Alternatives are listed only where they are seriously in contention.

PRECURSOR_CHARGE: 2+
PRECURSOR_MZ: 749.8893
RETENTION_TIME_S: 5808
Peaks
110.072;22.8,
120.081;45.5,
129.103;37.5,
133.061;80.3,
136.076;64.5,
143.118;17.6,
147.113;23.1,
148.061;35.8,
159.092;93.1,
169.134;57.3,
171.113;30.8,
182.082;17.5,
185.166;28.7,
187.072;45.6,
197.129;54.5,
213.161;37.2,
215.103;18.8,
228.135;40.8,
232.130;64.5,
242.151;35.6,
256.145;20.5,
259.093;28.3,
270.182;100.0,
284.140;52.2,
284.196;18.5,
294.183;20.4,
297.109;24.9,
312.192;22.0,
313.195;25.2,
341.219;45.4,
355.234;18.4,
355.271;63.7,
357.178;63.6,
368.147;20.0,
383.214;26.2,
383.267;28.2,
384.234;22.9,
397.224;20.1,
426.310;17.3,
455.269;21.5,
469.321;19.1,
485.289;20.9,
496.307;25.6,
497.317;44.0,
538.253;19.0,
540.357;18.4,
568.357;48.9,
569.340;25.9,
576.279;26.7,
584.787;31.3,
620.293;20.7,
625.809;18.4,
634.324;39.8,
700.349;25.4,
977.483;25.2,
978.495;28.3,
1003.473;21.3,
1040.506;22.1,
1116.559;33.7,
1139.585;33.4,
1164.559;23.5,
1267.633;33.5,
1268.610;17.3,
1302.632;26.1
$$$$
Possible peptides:
1. VPWLDDKGEVQVN (0.99)
Mods: none
Calculated monoisotopic mass: 1497.7464 Da
Observed mass: 1497.764 Da
Specificity: one end was not made by the enzyme
Labelled peaks: 159.092 -> W immonium | 133.061 -> y1 | 232.130 -> y2 | 357.178 -> int EVQ | 169.134 -> a2 | 197.129 -> b2 | 634.324 -> b11^2 | 1116.559 -> y10 | 1267.633 -> b11 | 1139.585 -> b10 | 383.214 -> b3 | 1302.632 -> y11 | 700.349 -> y12^2 | 1040.506 -> b9 | 1003.473 -> y9 | 397.224 -> int PWL | 215.103 -> y2-17 | 625.809 -> b11-17^2

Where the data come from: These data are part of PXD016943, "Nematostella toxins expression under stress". Organism: Nematostella vectensis. Recorded for this sample: material: whole polyps (3 females pooled); strain: North Carolina population; treatment: control (20 °C, normal conditions). For digestion, trypsin was used. Spectra were recorded on Q Exactive using HCD fragmentation.